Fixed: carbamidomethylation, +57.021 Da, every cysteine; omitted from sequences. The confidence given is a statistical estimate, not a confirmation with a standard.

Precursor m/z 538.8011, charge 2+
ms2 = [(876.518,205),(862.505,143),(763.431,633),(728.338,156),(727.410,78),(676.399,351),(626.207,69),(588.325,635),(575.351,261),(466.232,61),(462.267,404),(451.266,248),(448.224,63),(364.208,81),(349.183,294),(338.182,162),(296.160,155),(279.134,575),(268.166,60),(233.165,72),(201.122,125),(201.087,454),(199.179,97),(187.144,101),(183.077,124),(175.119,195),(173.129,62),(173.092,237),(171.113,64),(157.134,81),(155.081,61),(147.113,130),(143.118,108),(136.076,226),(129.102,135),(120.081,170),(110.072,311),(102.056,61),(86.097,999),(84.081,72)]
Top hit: EALSTLLSSR
Probability: 0.99
PTMs: none; Mass error: +0.3 ppm; Explained intensity: 54%; Bond coverage: 7 of 9; Measured neutral mass: 1075.588 Da; Residues the ladder does not order: E1-A2
Ion assignments:
imm L/I: 86.097
a1: 102.056
a2: 173.092
internal-LS-CO: 173.129
y1: 175.119
b2-H2O: 183.077
b2: 201.087
internal-LS: 201.122
b3-H2O: 296.160
y3: 349.183
y4: 462.267
y5: 575.351
y6: 676.399
y7: 763.431
y8: 876.518

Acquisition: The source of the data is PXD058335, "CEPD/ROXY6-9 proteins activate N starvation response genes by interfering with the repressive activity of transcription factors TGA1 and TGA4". Sample from Arabidopsis thaliana. Sample conditions: strain: Col-0; material: root; treatment: biotin 150 µM, 1 h; extract: streptavidin pull-down of biotinylated proteins. The enzyme used for digestion was trypsin. For these measurements the instrument was Q Exactive HF. Charge deconvolution was applied to those fragments whose charge was readable.